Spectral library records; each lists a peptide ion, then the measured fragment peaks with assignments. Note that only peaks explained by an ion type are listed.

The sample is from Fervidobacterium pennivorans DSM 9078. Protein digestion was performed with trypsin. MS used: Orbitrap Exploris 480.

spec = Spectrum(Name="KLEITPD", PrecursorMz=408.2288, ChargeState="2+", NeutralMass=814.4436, peaks=[(213.087, 5, "y2-H2O"), (231.097, 100, "y2"), (242.186, 6, "b2"), (332.145, 5, "y3"), (343.235, 4, "a3"), (353.218, 4, "b3-H2O"), (371.228, 7, "b3"), (456.319, 6, "a4"), (484.313, 6, "b4"), (557.366, 8, "a5"), (567.348, 8, "b5-H2O"), (585.359, 9, "b5")])
Confidence: 90%

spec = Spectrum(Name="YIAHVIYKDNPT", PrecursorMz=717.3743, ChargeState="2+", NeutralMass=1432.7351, peaks=[(136.075, 28, "imm. Y"), (181.109, 12, "internal AH-CO"), (199.107, 7, "y2-H2O"), (209.103, 29, "internal AH"), (209.139, 10, "internal HV-CO"), (217.118, 100, "y2"), (237.134, 12, "internal HV"), (249.160, 40, "a2"), (277.154, 19, "b2"), (292.165, 6, "internal YK"), (308.171, 21, "internal AHV"), (313.150, 9, "y3-H2O"), (314.131, 3, "y3-NH3"), (322.187, 4, "internal IAH"), (331.160, 6, "y3"), (348.190, 3, "b3"), (350.220, 3, "internal HVI"), (421.255, 10, "internal IAHV"), (457.255, 19, "a4"), (485.250, 29, "b4"), (520.276, 4, "internal IYKD"), (543.783, 17, "y9²⁺"), (552.302, 5, "b9²⁺"), (556.326, 13, "a5"), (574.282, 12, "y5"), (579.300, 8, "y10²⁺"), (584.318, 38, "b5"), (697.402, 19, "b6"), (737.345, 18, "y6"), (833.407, 4, "y7-NH3"), (850.429, 28, "y7"), (860.464, 12, "b7"), (932.477, 3, "y8-NH3"), (949.497, 18, "y8"), (1085.583, 4, "b9-H2O"), (1086.563, 10, "y9"), (1103.587, 9, "b9"), (1157.595, 7, "y10"), (1200.605, 8, "b10-NH3"), (1217.630, 15, "b10")])
Confidence: 99%